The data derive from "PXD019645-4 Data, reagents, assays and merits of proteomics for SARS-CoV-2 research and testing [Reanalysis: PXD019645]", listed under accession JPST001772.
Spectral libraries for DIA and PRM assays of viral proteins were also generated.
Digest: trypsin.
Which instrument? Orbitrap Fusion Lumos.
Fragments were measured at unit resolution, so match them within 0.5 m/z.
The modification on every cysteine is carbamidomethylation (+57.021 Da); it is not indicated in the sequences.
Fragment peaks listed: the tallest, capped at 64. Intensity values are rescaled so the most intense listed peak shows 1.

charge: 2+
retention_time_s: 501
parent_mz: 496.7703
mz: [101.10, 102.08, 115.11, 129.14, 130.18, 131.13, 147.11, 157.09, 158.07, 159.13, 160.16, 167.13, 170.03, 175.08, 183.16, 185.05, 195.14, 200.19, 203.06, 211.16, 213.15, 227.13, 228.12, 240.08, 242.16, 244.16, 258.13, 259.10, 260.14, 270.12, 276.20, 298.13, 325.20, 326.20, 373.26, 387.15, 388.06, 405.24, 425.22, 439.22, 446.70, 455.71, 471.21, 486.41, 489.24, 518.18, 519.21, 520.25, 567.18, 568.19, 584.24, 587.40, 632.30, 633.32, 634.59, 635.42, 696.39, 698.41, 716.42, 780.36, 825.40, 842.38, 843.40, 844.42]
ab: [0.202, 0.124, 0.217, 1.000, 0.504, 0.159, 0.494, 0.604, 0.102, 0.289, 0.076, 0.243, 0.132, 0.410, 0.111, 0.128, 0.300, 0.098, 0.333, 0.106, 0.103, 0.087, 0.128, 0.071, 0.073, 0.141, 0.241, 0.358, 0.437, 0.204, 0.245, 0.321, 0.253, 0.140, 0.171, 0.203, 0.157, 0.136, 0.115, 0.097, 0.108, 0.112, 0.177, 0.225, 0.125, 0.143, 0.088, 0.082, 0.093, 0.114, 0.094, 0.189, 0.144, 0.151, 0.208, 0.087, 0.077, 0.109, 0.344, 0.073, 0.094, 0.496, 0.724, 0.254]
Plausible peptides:
* EM(+15.99)ETLILK (99%)
Share of listed intensity explained: 26%; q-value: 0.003; Observed mass: 991.526 Da; Residues the ladder does not order: E1-M2
Identified fragments:
  129.14 y1-H2O
  147.11 y1
  242.16 y2-H2O
  259.10 b2-H2O
  260.14 y2
  373.26 y3
  486.41 y4
  489.24 b4-H2O
  587.40 y5
  698.41 y6-H2O
  716.42 y6